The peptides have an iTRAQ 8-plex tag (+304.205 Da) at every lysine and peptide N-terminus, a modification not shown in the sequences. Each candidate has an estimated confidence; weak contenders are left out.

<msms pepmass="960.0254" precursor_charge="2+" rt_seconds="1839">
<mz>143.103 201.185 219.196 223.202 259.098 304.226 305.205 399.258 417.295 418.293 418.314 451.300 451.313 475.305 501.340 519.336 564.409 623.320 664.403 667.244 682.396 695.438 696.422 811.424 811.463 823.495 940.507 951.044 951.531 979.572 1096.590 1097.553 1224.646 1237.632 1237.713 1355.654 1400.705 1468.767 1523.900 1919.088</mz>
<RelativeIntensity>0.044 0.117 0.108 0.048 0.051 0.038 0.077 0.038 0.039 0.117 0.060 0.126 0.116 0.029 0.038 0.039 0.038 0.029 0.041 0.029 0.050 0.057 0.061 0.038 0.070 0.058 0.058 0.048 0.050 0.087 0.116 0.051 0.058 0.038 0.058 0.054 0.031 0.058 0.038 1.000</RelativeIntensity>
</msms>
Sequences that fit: {"LTYEEGVQMLK": "99%"}
Modifications: only the fixed ones
Intensity explained: 36%
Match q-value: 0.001
Fragment matches: 418.29 [b1] | 451.31 [y1] | 501.34 [b2-H2O] | 519.34 [b2] | 564.41 [y2] | 664.40 [b3-H2O] | 682.40 [b3] | 695.44 [y3] | 811.46 [b4] | 823.50 [y4] | 940.51 [b5] | 951.04 [precursor-H2O 2+] | 951.53 [precursor-NH3 2+] | 979.57 [y6] | 1096.59 [b7] | 1224.65 [b8] | 1355.65 [b9] | 1400.71 [y9] | 1468.77 [b10]

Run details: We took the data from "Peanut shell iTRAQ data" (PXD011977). Species sampled: Arachis hypogaea. Sample conditions: run type: fraction series; material: shell; extract: high-pH reversed-phase peptide fraction; itraq channels: mixed treatment conditions. The proteins were cleaved with trypsin. Analysis was carried out on TripleTOF 5600.